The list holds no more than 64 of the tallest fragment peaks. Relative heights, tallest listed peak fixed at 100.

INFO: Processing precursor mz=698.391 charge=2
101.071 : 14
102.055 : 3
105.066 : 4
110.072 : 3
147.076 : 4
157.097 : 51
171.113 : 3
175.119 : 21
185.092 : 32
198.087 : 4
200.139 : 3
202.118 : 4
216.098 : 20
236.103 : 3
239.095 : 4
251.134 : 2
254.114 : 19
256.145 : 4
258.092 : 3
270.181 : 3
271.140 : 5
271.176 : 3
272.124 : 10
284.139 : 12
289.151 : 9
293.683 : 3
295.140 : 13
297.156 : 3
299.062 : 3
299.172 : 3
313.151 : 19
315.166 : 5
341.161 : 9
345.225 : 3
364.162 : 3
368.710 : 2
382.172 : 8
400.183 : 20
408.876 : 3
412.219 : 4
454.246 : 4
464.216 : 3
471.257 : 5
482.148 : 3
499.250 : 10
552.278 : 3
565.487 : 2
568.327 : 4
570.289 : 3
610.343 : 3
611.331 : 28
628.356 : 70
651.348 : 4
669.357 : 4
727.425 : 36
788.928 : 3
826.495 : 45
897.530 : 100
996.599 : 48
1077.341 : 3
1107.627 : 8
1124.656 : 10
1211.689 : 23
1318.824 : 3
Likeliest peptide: SPSQVAVVPWGLR
Conf.: near certain
Other candidates: nothing close
Modified residues: none
Elemental formula: C64H102N18O17
Calculated monoisotopic mass: 1394.7670 Da
Cleavages seen: 9 of 12
Species: Homo sapiens
Precursor neutral mass: 1394.767 Da
Stretches of unproven order: S1-P2, P9-W10, G11-L12
Ions assigned:
101.071  imm(Q)
157.097  a2+
171.113  internal VA
175.119  y1+
185.092  b2+
198.087  internal SQ-H2O
216.098  internal SQ
254.114  b3-H2O+
256.145  internal PW-CO
270.181  internal VAV
271.176  y2-NH3+
272.124  b3+
284.139  internal PW
295.140  internal PSQ-H2O
297.156  internal SQV-H2O
299.172  internal QVA
313.151  internal PSQ
315.166  internal SQV
341.161  internal PWG
345.225  y3+
382.172  b4-H2O+
400.183  b4+
412.219  internal PSQV
454.246  internal PWGL
471.257  a5+
499.250  b5+
552.278  b6-H2O+
570.289  b6+
611.331  y5-NH3+
628.356  y5+
651.348  b7-H2O+
669.357  b7+
727.425  y6+
826.495  y7+
897.530  y8+
996.599  y9+
1107.627  y10-NH3+
1124.656  y10+
1211.689  y11+

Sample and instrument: The sample originates from Homo sapiens. Experimental condition: method: PRM, Q Exactive, gel band 75-150 kDa; material: recombinant human full-length alpha-Klotho protein (control). Precursors were fragmented using HCD.